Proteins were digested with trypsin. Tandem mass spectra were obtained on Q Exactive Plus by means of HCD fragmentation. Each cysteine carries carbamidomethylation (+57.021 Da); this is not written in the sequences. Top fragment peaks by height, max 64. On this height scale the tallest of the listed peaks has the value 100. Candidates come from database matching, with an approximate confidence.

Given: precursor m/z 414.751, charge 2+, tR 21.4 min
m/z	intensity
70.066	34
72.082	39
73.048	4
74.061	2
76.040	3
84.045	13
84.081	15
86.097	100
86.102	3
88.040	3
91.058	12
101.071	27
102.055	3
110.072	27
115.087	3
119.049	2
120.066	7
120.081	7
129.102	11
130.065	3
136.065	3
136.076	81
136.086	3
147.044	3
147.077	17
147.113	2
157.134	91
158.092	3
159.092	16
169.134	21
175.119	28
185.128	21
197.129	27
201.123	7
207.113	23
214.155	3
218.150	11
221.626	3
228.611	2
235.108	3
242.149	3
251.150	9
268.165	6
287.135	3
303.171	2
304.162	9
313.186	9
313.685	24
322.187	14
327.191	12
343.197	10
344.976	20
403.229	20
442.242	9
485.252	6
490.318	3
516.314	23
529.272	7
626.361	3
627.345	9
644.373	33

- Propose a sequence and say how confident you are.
  AIQIVER
Confidence in the match: very high

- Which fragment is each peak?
    175.12 y1
  304.16 y2
  403.23 y3
  516.31 y4
  644.37 y5
  185.13 b2
  313.19 b3
  158.09 y1-NH3
  287.14 y2-NH3
  626.36 y5-H2O
  627.35 y5-NH3
  313.69 y5-H2O(2+)
  157.13 a2
  214.16 int(IQ-CO)
  242.15 int(IQ)
  72.08 imm(V)
  84.05 imm(E-H2O)
  86.10 imm(L/I)
  101.07 imm(Q)
  102.06 imm(E)

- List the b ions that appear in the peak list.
  b2 and b3.

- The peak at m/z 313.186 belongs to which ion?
  The ion observed at m/z 313.186 is b3. It represents the first 3 residues (AIQ), charge 1+.

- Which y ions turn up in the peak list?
  y1, y2, y3, y4 and y5.